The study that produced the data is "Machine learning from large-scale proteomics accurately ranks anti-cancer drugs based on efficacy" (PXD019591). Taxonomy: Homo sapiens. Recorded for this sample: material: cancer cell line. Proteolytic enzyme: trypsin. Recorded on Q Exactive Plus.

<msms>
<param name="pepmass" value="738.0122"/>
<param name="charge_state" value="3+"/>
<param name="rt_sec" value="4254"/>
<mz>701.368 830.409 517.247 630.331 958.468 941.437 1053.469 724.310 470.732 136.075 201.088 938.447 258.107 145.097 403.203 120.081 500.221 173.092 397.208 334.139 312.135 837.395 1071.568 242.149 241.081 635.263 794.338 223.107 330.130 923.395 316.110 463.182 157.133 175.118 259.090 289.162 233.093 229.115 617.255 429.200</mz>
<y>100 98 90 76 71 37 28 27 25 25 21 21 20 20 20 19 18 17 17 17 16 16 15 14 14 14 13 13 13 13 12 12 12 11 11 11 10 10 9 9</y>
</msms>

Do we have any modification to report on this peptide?
No, none to report.

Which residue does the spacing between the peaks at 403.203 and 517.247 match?
Delta = 114.044; match: asparagine (N) (residue mass 114.043).

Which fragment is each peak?
175.118 (y1) | 289.162 (y2) | 403.203 (y3) | 517.247 (y4) | 630.331 (y5) | 701.368 (y6) | 830.409 (y7) | 958.468 (y8) | 500.221 (y4-17) | 941.437 (y8-17) | 470.732 (y8-18^2+) | 233.093 (b2-18) | 334.139 (b3-18) | 794.338 (b7-18) | 223.107 (a2) | 173.092 (EA-28 internal) | 201.088 (EA internal) | 241.081 (EE-18 internal) | 242.149 (LQ internal) | 258.107 (QE internal) | 259.090 (EE internal) | 330.130 (EEA internal) | 429.200 (VEEA internal) | 463.182 (TMET internal) | 136.075 (immonium Y)

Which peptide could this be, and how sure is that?
YSTMETVEEALQEAINNNR (0.99)

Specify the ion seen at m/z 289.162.
It is y2 at m/z 289.162: the last 2 residues (NR), charge 1+.

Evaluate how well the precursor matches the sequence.
The expected m/z is 738.0111, making the error +1.5 ppm.

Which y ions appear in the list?
y1, y2, y3, y4, y5, y6, y7 and y8.